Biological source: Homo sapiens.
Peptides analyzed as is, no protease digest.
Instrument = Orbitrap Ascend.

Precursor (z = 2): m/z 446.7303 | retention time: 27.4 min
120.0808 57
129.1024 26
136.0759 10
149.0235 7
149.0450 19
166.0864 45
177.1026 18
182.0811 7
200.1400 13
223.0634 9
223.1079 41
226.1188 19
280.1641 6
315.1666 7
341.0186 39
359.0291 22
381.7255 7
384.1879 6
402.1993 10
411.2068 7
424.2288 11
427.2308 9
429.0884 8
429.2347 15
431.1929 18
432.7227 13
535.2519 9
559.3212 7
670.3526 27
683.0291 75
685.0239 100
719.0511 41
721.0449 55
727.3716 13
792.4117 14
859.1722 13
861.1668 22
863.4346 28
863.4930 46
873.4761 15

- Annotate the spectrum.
  120.0808 = immonium F, 166.0864 = y1, 200.1400 = b2, 223.1079 = y2, 427.2308 = b5-H2O, 431.1929 = y4-NH3, 535.2519 = y5, 670.3526 = b7, 727.3716 = b8

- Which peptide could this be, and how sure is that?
  1) AKASSPQGF [99%]